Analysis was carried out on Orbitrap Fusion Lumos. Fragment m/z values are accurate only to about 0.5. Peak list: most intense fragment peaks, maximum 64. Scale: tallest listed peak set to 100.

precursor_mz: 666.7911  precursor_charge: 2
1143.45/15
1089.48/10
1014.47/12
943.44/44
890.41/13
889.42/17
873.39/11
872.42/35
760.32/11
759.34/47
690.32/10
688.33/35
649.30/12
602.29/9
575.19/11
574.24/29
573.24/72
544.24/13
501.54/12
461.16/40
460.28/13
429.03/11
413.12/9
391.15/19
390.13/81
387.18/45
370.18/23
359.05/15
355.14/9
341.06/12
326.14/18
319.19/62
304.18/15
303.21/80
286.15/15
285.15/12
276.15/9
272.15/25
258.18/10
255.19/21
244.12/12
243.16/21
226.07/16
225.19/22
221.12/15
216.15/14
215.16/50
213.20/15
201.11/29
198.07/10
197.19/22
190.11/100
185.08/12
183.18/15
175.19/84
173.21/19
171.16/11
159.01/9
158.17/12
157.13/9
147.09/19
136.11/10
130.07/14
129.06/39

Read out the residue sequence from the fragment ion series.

Given a precursor m/z of 666.7911 and a charge of 2+, the neutral mass equals 1331.568 Da.

Stepping through the y ions from the C-terminus, beginning from water plus a proton (19.018):
y1 175.19: +156.17 = R
y3 387.18: +211.99 = a gap that fits D + P, or L/I + V (order open)
y(n) 573.24: +186.06 = a gap that fits W, or A + D, or E + G, or S + V (order open)
y(n) 688.33: +115.09 = D
y(n) 759.34: +71.01 = A
y(n) 872.42: +113.08 = L/I
y(n) 943.44: +71.02 = A
y(n) 1014.47: +71.03 = A
y(n) 1143.45: +128.98 = E
From the last y ion to the intact peptide (MH+): 189.12 = a gap of unknown composition

From the N-terminus, the b series, with one proton (1.007) as its origin:
b(n) 190.11: +189.10 = a gap of unknown composition
b(n) 319.19: +129.08 = E
b(n) 390.13: +70.94 = A
b(n) 461.16: +71.03 = A
b(n) 574.24: +113.08 = L/I

Together the steps give [gap 189.10]EAALAD[gap 186.06][gap 211.99]R, with each open stretch written as its mass. Read L as L or I.

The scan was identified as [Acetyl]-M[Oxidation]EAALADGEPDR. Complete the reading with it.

189.10: [Acetyl]-M[Oxidation], 189.046 by calculation
186.06: GE, 186.064 by calculation
211.99: PD, 212.080 by calculation
Whole peptide: calculated 1331.566 Da, measured 1331.568.

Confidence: 99%
Annotated peaks: 157.13 y1-H2O; 175.19 y1; 190.11 b1; 272.15 y2-H2O; 319.19 b2; 370.18 y3-NH3; 387.18 y3; 390.13 b3; 391.15 b3+i; 461.16 b4; 573.24 y5; 574.24 b5; 575.19 b5+i; 688.33 y6; 759.34 y7; 872.42 y8; 873.39 y8+i; 943.44 y9; 1014.47 y10; 1143.45 y11